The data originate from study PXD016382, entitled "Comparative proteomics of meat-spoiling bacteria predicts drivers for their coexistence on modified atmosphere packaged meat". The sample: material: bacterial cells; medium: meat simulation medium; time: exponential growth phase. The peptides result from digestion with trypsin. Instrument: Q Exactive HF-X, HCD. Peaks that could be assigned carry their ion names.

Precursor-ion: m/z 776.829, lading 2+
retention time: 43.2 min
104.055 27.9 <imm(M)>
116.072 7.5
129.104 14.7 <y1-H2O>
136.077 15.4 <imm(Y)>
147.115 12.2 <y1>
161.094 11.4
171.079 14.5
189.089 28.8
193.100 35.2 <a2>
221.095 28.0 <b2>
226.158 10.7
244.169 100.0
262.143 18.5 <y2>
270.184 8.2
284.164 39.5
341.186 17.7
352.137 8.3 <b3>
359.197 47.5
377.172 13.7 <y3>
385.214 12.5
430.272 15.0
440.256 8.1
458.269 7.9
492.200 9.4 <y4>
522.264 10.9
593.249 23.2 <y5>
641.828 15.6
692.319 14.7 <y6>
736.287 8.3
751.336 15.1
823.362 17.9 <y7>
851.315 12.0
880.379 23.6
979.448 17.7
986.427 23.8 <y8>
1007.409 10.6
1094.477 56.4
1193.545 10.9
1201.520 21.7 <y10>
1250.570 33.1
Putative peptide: GYMSQYMVTDN[Deamidated]DK
ID confidence: 99%
Modifications: deamidation on N11
Backbone bonds with an ion: 10 of 12
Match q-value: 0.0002
Order taken from the database: G1-Y2, S4-Q5